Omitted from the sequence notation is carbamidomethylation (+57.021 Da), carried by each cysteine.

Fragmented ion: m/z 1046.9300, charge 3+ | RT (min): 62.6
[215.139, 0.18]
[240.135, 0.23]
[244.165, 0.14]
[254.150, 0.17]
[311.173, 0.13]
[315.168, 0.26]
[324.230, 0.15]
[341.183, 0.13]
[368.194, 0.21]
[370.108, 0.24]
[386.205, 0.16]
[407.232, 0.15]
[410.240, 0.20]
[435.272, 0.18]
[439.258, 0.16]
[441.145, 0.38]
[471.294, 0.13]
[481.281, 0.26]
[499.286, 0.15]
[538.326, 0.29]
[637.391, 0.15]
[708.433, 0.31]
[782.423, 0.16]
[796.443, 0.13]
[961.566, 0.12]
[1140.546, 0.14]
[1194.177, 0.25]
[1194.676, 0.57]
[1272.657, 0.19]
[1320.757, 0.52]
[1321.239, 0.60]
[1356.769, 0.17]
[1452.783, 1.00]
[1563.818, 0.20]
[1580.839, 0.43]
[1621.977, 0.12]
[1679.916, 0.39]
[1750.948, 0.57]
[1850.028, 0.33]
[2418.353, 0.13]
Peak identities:
- y3 +FLR, 435.27
- y6 +FVD, 796.44
- y13, 1452.78
- y14 +Q, 1580.84
- y15 +V, 1679.92
- y16 +A, 1750.95
- y17 +V, 1850.03
- y22(2+), 1194.18
- y25(2+) +PGV, 1320.76
- b4, 315.17
- b6 +LA, 499.29
- y7-H2O(2+), 439.26
- y14-NH3, 1563.82
- y14-NH3(2+), 782.42
- b3-H2O, 240.14
- b5-H2O, 410.24
- b6-H2O, 481.28
- a6, 471.29
- internal PGV, 254.15
- internal PII, 324.23
- internal PIIDV, 538.33
- internal PIIDVV, 637.39
- y22(2+)+i, 1194.68
Peptide call: GSLGLAPGVPIIDVVAVQPSGTSKVFVDFLR
P(correct): 90%
Modified residues: none
Molecular formula: C145H236N36O41
Calculated monoisotopic mass: 3137.7489 Da
Precursor error: +6.1 ppm
Matched intensity: 66%
Cleavages seen: 10 of 30
Neutral mass: 3137.768 Da
Order taken from the database: G1-G4, L5-A6, P7-V9, P10-V14, P19-V25, F26-D28, F29-R31

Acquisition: Six edible insect species were profiled by nanoflow LC-MS/MS to build homology-based protein databases and detect allergens. The design compares species rather than treatments. Digestion of the proteins employed trypsin. The instrument was Q Exactive HF.